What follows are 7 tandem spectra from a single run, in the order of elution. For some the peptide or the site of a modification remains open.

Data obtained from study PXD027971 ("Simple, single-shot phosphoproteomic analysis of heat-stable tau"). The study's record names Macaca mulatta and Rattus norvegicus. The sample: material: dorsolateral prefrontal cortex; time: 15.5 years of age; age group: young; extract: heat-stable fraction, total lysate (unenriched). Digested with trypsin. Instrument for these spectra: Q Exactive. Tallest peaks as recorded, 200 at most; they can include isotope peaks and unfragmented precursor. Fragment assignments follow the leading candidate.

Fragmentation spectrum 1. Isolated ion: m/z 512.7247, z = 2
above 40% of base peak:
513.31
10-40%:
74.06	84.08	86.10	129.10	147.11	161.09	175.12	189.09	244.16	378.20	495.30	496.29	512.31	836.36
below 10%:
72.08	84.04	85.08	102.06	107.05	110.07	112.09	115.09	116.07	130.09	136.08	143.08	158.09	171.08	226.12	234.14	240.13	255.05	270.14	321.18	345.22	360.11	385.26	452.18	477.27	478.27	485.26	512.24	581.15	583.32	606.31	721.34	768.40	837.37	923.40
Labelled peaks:
| m/z | ion |
|---|---|
| 147.11 | y1+ +K |
| 234.14 | y2+ +S |
| 321.18 | y3+ +S |
| 378.20 | y4+ +G |
| 477.27 | y5+ +V |
| 606.31 | y6+ +E |
| 721.34 | y7+ +D |
| 836.36 | y8+ +D |
| 923.40 | y9+ +S |
| 189.09 | b2+ +TS |
| 129.10 | y1-H2O+ |
| 130.09 | y1-NH3+ |
| 171.08 | b2-H2O+ |
| 74.06 | a1+ |
| 161.09 | a2+ |
| 360.11 | internal DDE |
| 72.08 | Imm-V |
| 84.04 | Imm-E-H2O |
| 84.08 | Imm-K-NH3 |
| 102.06 | Imm-E |
| 85.08 | Imm-K-NH3 isotope |
| 837.37 | y8+ isotope |
Likeliest peptide: TSDDEVGSSK [0.99]
Explained intensity: 41% | Order taken from the database: none

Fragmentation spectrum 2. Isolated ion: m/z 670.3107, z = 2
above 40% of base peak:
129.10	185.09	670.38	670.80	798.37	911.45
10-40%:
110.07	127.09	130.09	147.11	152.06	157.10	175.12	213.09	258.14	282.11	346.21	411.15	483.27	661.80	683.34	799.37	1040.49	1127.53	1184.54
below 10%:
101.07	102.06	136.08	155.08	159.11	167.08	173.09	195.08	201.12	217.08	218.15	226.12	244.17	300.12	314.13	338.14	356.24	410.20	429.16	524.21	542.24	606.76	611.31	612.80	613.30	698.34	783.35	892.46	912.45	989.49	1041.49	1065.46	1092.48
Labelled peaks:
| m/z | ion |
|---|---|
| 147.11 | y1+ +K |
| 346.21 | y3+ +AQ |
| 483.27 | y4+ +H |
| 683.34 | y6+ +AE |
| 798.37 | y7+ +D |
| 911.45 | y8+ +L |
| 1040.49 | y9+ +E |
| 1127.53 | y10+ +S |
| 612.80 | y11++ +P |
| 213.09 | b2+ +DP |
| 300.12 | b3+ +S |
| 429.16 | b4+ +E |
| 542.24 | b5+ +L |
| 1065.46 | b10+ |
| 129.10 | y1-H2O+ |
| 130.09 | y1-NH3+ |
| 258.14 | y2-NH3+ |
| 195.08 | b2-H2O+ |
| 282.11 | b3-H2O+ |
| 411.15 | b4-H2O+ |
| 185.09 | a2+ |
| 661.80 | prec-NH3++ |
| 217.08 | internal SE |
| 314.13 | internal PSE |
| 101.07 | Imm-Q |
| 102.06 | Imm-E |
| 110.07 | Imm-H |
| 613.30 | y11++ isotope |
| 799.37 | y7+ isotope |
| 912.45 | y8+ isotope |
| 1041.49 | y9+ isotope |
Likeliest peptide: DPSELDAEHAQK [0.99]
Explained intensity: 60% | Order taken from the database: A7-E8

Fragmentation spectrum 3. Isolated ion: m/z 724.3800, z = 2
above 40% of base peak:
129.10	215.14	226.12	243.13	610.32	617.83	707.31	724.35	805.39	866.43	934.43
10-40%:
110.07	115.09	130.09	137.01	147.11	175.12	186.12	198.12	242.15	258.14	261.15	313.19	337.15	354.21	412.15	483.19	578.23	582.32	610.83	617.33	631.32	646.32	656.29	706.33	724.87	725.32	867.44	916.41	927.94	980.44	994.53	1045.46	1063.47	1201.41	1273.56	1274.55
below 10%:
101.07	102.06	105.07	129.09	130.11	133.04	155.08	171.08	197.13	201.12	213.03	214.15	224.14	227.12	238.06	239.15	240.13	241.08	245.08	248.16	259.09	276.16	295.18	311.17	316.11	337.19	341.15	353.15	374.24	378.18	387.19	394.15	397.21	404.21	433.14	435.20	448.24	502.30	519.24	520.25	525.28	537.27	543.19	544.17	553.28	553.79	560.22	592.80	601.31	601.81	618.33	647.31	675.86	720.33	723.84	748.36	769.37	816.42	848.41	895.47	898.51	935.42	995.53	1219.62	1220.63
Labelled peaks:
| m/z | ion |
|---|---|
| 147.11 | y1+ +K |
| 276.16 | y2+ +E |
| 404.21 | y3+ +Q |
| 519.24 | y4+ +D |
| 656.29 | y5+ +H |
| 769.37 | y6+ +L |
| 866.43 | y7+ +P |
| 994.53 | y8+ +K |
| 1219.62 | y10+ +PQ |
| 610.32 | y10++ |
| 582.32 | b5+ |
| 129.10 | y1-H2O+ |
| 130.09 | y1-NH3+ |
| 258.14 | y2-H2O+ |
| 387.19 | y3-NH3+ |
| 848.41 | y7-H2O+ |
| 553.28 | y9-NH3++ |
| 601.31 | y10-H2O++ |
| 201.12 | a2+ |
| 101.07 | Imm-Q |
| 102.06 | Imm-E |
| 110.07 | Imm-H |
| 130.11 | y1-H2O+ isotope |
| 601.81 | y10-H2O++ isotope |
| 610.83 | y10++ isotope |
| 867.44 | y7+ isotope |
| 995.53 | y8+ isotope |
| 1220.63 | y10+ isotope |
Likeliest peptide: LDPQKPLHDQEK [0.99]
Explained intensity: 28% | Order taken from the database: L1-D2, P3-Q4

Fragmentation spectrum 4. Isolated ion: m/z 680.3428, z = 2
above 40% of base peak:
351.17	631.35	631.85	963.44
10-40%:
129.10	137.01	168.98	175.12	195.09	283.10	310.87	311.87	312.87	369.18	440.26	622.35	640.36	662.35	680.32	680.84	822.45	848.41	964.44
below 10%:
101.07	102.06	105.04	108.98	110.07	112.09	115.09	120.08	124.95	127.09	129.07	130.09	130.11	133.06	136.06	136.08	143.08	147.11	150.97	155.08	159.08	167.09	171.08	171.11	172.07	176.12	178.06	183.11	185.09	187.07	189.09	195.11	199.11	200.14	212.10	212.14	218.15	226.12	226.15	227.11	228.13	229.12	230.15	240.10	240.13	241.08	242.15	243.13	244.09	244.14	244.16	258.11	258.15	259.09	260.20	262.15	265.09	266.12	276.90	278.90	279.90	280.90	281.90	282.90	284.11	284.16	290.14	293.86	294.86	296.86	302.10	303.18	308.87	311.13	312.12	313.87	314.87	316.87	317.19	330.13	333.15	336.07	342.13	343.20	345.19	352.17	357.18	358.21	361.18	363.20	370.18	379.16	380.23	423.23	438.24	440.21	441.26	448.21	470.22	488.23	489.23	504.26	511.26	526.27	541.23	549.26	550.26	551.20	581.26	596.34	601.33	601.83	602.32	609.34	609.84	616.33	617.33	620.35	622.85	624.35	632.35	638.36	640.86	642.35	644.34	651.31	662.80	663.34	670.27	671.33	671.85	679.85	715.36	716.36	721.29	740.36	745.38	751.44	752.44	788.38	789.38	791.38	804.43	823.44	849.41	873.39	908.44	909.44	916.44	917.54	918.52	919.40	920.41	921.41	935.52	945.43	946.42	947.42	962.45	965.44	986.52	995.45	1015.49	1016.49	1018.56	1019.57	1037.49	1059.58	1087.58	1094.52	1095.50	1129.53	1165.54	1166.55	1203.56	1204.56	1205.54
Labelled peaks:
| m/z | ion |
|---|---|
| 175.12 | y1+ +R |
| 343.20 | y3+ +PA |
| 440.26 | y4+ +P |
| 638.36 | y6+ +PT |
| 751.44 | y7+ +L |
| 1015.49 | y9+ +PS[+79.9663] |
| 244.14 | b2+ +SR |
| 345.19 | b3+ +T |
| 920.41 | b8+ |
| 423.23 | y4-NH3+ |
| 620.35 | y6-H2O+ |
| 1018.56 | y10-H3PO4+ |
| 227.11 | b2-NH3+ |
| 511.26 | b5-H3PO4+ |
| 624.35 | b6-H3PO4+ |
| 822.45 | b8-H3PO4+ |
| 549.26 | b10-NH3++ |
| 1087.58 | b11-H3PO4+ |
| 317.19 | a3+ |
| 631.35 | prec-H3PO4++ |
| 671.33 | prec-H2O++ |
| 112.09 | Imm-R-NH3 |
| 176.12 | y1+ isotope |
| 441.26 | y4+ isotope |
| 631.85 | prec-H3PO4++ isotope |
| 632.35 | prec-H3PO4++ 2nd isotope |
| 752.44 | y7+ isotope |
| 823.44 | b8-H3PO4+ isotope |
| 921.41 | b8+ isotope |
| 1016.49 | y9+ isotope |
Likeliest peptide: SRTPS[+79.9663]LPTPPAR [0.90]; or SRTPSLPT[+79.9663]PPAR [0.05]
Positional isomers that this scan does not fully resolve.
Explained intensity: 31% | Order taken from the database: S1-R2, P4-S5, P7-T8, P10-A11

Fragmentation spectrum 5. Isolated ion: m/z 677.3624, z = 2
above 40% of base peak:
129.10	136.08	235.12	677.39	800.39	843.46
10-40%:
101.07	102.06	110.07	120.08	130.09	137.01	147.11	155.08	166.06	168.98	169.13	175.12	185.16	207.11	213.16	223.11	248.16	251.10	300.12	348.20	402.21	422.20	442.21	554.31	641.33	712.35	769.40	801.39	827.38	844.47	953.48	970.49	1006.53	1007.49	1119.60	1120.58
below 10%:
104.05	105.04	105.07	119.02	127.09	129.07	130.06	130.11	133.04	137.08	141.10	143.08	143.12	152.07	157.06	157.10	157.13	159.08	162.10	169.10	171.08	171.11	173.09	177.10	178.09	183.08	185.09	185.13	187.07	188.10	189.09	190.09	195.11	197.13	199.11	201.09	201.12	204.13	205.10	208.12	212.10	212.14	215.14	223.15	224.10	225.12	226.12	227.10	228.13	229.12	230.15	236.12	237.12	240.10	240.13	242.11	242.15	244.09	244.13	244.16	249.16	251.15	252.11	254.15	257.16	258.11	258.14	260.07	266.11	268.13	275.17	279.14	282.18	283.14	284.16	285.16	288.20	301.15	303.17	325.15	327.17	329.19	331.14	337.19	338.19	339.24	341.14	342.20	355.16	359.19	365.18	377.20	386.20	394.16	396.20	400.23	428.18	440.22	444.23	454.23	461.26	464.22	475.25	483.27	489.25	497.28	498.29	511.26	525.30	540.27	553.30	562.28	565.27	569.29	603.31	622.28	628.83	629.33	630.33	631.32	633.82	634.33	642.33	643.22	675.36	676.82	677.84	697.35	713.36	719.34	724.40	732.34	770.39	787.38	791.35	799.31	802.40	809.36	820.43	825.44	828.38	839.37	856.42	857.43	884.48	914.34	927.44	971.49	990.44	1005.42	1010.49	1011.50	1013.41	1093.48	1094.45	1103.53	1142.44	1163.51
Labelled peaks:
| m/z | ion |
|---|---|
| 147.11 | y1+ +K |
| 275.17 | y2+ +Q |
| 475.25 | y4+ +AE |
| 562.28 | y5+ +S |
| 675.36 | y6+ +L |
| 843.46 | y8+ +PA |
| 1006.53 | y9+ +Y |
| 1119.60 | y10+ +L |
| 628.83 | y11++ +H |
| 235.12 | b2+ +PH |
| 348.20 | b3+ +L |
| 511.26 | b4+ +Y |
| 129.10 | y1-H2O+ |
| 130.09 | y1-NH3+ |
| 257.16 | y2-H2O+ |
| 258.14 | y2-NH3+ |
| 386.20 | y3-H2O+ |
| 825.44 | y8-H2O+ |
| 483.27 | a4+ |
| 282.18 | internal PAL |
| 569.29 | internal PALSAE |
| 101.07 | Imm-Q |
| 102.06 | Imm-E |
| 110.07 | Imm-H |
| 136.08 | Imm-Y |
| 130.11 | y1-H2O+ isotope |
| 137.08 | Imm-Y isotope |
| 844.47 | y8+ isotope |
Likeliest peptide: PHLYPALSAEQK [0.99]
Explained intensity: 32% | Order taken from the database: P5-A6, A9-E10

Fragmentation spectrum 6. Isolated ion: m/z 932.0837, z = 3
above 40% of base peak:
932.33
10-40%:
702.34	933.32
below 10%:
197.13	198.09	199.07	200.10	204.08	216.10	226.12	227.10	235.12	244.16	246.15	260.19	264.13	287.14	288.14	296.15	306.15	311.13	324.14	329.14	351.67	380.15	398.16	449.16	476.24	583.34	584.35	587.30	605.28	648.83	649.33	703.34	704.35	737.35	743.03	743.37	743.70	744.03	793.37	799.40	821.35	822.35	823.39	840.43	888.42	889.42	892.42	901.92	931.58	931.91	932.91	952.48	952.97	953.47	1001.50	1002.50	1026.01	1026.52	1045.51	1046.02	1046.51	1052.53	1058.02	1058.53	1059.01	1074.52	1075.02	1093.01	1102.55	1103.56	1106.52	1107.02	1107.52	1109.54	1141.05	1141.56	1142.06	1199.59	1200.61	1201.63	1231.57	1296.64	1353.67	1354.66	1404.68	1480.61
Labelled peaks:
| m/z | ion |
|---|---|
| 246.15 | y2+ +AR |
| 476.24 | y4+ +TE |
| 605.28 | y5+ +E |
| 702.34 | y6+ +P |
| 351.67 | y6++ |
| 888.42 | y7+ +W |
| 1001.50 | y8+ +L |
| 1102.55 | y9+ +T |
| 1199.59 | y10+ +P |
| 1296.64 | y11+ +P |
| 648.83 | y11++ |
| 1353.67 | y12+ +G |
| 1058.02 | y19++ |
| 329.14 | b3+ +EAQ |
| 1026.01 | y19-CH4SO++ |
| 1141.05 | y21-H3PO4++ |
| 311.13 | b3-H2O+ |
| 398.16 | b4-H2O+ |
| 1109.54 | b11-H3PO4+ |
| 197.13 | internal PV |
| 198.09 | internal QS-H2O |
| 200.10 | internal AQ |
| 216.10 | internal QS |
| 227.10 | internal PE |
| 235.12 | internal PH |
| 649.33 | y11++ isotope |
| 703.34 | y6+ isotope |
| 704.35 | y6+ 2nd isotope |
| 889.42 | y7+ isotope |
| 1002.50 | y8+ isotope |
| 1058.53 | y19++ isotope |
| 1103.56 | y9+ isotope |
| 1141.56 | y21-H3PO4++ isotope |
| 1142.06 | y21-H3PO4++ 2nd isotope |
Likeliest peptide: EAQSPS[+79.9663]PPHPVSM[+15.9949]GPPTLWPETEAR [0.75]; or EAQS[+79.9663]PSPPHPVSM[+15.9949]GPPTLWPETEAR [0.10]
Positional isomers that this scan does not fully resolve.

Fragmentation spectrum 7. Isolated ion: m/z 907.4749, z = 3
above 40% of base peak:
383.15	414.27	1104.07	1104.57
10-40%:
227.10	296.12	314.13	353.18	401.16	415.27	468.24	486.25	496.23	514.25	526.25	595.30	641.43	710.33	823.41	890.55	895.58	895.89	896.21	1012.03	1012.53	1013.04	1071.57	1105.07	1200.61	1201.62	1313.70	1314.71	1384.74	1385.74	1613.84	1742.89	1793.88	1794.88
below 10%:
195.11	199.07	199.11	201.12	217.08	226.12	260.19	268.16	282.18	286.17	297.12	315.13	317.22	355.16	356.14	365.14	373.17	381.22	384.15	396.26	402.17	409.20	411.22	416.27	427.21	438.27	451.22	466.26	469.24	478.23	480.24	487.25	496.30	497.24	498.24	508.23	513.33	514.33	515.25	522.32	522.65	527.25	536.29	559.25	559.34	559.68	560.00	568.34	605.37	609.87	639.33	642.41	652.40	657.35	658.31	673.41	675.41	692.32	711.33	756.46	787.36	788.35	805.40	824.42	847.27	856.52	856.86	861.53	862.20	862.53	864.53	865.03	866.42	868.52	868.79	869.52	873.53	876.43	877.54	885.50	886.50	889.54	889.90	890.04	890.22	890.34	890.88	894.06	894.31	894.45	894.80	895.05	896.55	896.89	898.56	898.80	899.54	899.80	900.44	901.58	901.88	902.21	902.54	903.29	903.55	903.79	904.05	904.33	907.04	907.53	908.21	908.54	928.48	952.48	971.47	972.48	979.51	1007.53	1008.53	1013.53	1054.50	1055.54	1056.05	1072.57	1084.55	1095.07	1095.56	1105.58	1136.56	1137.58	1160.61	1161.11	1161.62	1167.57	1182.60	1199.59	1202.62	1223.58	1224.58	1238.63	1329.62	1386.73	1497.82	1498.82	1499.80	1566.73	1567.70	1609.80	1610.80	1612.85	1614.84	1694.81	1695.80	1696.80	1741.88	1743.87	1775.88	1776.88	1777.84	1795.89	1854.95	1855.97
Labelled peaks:
| m/z | ion |
|---|---|
| 260.19 | y2+ +LK |
| 317.22 | y3+ +G |
| 414.27 | y4+ +P |
| 513.33 | y5+ +V |
| 641.43 | y6+ +K |
| 885.50 | y8+ +ED |
| 1071.57 | y9+ +W |
| 536.29 | y9++ |
| 1200.61 | y10+ +E |
| 1313.70 | y11+ +I |
| 657.35 | y11++ |
| 1384.74 | y12+ +A |
| 1497.82 | y13+ +I |
| 1612.85 | y14+ +D |
| 1741.88 | y15+ +E |
| 1854.95 | y16+ +L |
| 1012.03 | y18++ +PA |
| 1055.54 | y19++ +S |
| 1104.07 | y20++ +P |
| 1160.61 | y21++ +L |
| 314.13 | b3+ +SPE |
| 401.16 | b4+ +S |
| 514.25 | b5+ +L |
| 866.42 | b9+ |
| 979.51 | b10+ +L |
| 1223.58 | b12+ +ED |
| 396.26 | y4-H2O+ |
| 496.30 | y5-NH3+ |
| 1182.60 | y10-H2O+ |
| 1095.07 | y20-H2O++ |
| 1095.56 | y20-NH3++ |
| 296.12 | b3-H2O+ |
| 383.15 | b4-H2O+ |
| 496.23 | b5-H2O+ |
| 373.17 | a4+ |
| 486.25 | a5+ |
| 199.07 | internal ES-H2O |
| 199.11 | internal PE-CO |
| 201.12 | internal SL |
| 217.08 | internal ES |
| 227.10 | internal PE |
| 268.16 | internal PGL |
| 282.18 | internal PAL |
| 353.18 | internal PSPA |
| 411.22 | internal PALE |
| 427.21 | internal PESL |
| 466.26 | internal PSPAL |
| 526.25 | internal PALED |
| 559.25 | internal WEDK |
| 595.30 | internal PSPALE |
| 639.33 | internal PALEDI |
| 297.12 | b3-H2O+ isotope |
| 315.13 | b3+ isotope |
| 384.15 | b4-H2O+ isotope |
| 402.17 | b4+ isotope |
| 415.27 | y4+ isotope |
| 416.27 | y4+ 2nd isotope |
| 487.25 | a5+ isotope |
| 497.24 | b5-H2O+ isotope |
| 498.24 | b5-H2O+ 2nd isotope |
| 515.25 | b5+ isotope |
| 527.25 | internal PALED isotope |
| 886.50 | y8+ isotope |
| 1012.53 | y18++ isotope |
| 1013.04 | y18++ 2nd isotope |
| 1013.53 | y18++ 3rd isotope |
| 1056.05 | y19++ isotope |
| 1072.57 | y9+ isotope |
| 1104.57 | y20++ isotope |
| 1105.07 | y20++ 2nd isotope |
| 1105.58 | y20++ 3rd isotope |
| 1161.11 | y21++ isotope |
| 1161.62 | y21++ 2nd isotope |
| 1201.62 | y10+ isotope |
| 1202.62 | y10+ 2nd isotope |
| 1224.58 | b12+ isotope |
| 1314.71 | y11+ isotope |
| 1385.74 | y12+ isotope |
| 1498.82 | y13+ isotope |
| 1742.89 | y15+ isotope |
| 1855.97 | y16+ isotope |
Likeliest peptide: SPESLPSPALEDIAIEWEDKVPGLK [0.99]
Explained intensity: 64% | Order taken from the database: S1-E3, P8-A9, E18-D19, L24-K25